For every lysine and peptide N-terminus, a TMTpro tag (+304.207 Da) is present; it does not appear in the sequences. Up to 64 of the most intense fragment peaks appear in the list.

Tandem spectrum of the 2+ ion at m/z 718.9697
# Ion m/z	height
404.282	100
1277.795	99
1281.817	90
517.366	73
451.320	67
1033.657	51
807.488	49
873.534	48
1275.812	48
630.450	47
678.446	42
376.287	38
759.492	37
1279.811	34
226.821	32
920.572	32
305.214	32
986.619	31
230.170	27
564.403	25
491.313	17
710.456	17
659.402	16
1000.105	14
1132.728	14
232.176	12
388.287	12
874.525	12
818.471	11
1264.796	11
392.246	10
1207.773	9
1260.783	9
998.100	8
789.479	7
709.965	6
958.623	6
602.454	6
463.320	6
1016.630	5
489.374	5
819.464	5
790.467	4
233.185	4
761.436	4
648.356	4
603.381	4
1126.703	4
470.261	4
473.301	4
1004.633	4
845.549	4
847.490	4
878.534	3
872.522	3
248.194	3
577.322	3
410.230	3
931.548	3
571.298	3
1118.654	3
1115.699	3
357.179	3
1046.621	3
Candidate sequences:
- VLIENLK | probable
Calculated mass: 1435.9259 Da
Explained intensity: 57%
Bonds covered: 6 of 6
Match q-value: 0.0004
Order taken from the database: none
Marked peaks:
| m/z | ion |
|---|---|
| 404.28 | b1 |
| 517.37 | b2 |
| 451.32 | y1 |
| 1033.66 | y6 |
| 807.49 | y4 |
| 873.53 | b5 |
| 630.45 | b3 |
| 678.45 | y3 |
| 376.29 | a1 |
| 759.49 | b4 |
| 920.57 | y5 |
| 305.21 | whole tag |
| 986.62 | b6 |
| 564.40 | y2 |
| 710.46 | prec-NH3^2 |
| 789.48 | y4-H2O |
| 709.97 | prec-H2O^2 |
| 958.62 | a6 |
| 602.45 | a3 |
| 1016.63 | y6-NH3 |
| 489.37 | a2 |
| 790.47 | y4-NH3 |
| 470.26 | int(LIEN) |
| 357.18 | int(IEN) |

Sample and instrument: The peptides come from proteins digested with trypsin. Instrument for these spectra: Orbitrap Fusion Lumos.